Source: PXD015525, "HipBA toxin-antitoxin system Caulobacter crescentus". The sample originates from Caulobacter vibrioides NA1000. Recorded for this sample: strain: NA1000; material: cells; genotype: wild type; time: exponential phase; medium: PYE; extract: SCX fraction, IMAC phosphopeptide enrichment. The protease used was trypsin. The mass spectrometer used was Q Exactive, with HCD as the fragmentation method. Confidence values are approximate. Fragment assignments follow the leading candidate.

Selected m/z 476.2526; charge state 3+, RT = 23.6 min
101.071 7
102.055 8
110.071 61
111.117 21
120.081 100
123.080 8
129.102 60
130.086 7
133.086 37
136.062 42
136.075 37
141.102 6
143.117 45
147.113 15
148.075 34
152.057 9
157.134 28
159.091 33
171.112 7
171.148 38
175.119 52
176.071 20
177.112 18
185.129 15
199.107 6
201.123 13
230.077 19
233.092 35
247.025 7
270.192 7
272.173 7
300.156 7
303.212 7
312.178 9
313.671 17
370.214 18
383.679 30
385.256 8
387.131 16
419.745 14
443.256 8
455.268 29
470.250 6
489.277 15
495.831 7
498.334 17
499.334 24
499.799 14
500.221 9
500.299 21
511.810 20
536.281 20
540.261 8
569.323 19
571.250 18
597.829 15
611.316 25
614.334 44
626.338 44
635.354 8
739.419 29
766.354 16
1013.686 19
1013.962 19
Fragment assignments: 120.081 [immonium F] | 110.071 [immonium H] | 129.102 [y1-H2O] | 626.338 [y5] | 233.092 [b2] | 148.075 [a1] | 455.268 [y8++] | 739.419 [y6] | 176.071 [b1] | 511.810 [y9++] | 569.323 [y10++] | 230.077 [internal-GGD] | 571.250 [b6-H2O] | 370.214 [y6++] | 313.671 [y5++] | 387.131 [b4-H2O] | 489.277 [y4] | 597.829 [y11++] | 147.113 [y1] | 419.745 [y7++] | 500.221 [b5-H2O] | 300.156 [internal-DLA] | 303.212 [y2] | 130.086 [y1-NH3] | 470.250 [p-H2O+++]
Candidate: [Formyl]-FGGDLAVIHADRK
Confidence: likely